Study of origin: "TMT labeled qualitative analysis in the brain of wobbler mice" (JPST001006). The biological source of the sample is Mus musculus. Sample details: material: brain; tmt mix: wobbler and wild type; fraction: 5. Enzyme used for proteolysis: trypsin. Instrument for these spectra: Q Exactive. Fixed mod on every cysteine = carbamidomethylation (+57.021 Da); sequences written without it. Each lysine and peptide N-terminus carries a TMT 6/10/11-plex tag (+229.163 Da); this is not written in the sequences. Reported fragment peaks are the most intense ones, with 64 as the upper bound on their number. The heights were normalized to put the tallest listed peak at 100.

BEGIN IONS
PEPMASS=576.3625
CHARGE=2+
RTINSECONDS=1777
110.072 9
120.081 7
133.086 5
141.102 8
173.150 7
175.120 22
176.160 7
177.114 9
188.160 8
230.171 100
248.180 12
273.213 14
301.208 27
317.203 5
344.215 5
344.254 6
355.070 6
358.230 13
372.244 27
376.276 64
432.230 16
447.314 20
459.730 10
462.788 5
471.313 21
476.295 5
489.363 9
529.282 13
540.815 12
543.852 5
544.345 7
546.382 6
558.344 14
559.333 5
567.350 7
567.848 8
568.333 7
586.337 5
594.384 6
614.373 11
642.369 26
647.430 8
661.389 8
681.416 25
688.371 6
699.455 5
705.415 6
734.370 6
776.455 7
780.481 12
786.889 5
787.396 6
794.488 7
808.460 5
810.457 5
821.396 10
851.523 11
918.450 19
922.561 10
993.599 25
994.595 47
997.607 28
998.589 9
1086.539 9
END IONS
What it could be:
1. AAVSFAK | very strong
PTMs: only the fixed ones
Molecular formula: C48[13C]8H92N10[15N]2O13
Bond coverage: 6 of 6
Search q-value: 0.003
Protein: ADP/ATP translocase 2 (Slc25a5, P51881)
Position in protein: 4-10
Species: Mus musculus
Marked peaks: Imm-F = 120.081, whole tag = 230.171, a1 = 273.213, b1 = 301.208, a2 = 344.254, b2 = 372.244, y1 = 376.276, y2 = 447.314, b3 = 471.313, b4 = 558.344, precursor-17(2+) = 567.848, y3 = 594.384, y4 = 681.416, b5 = 705.415, b6 = 776.455, y5 = 780.481, y6 = 851.523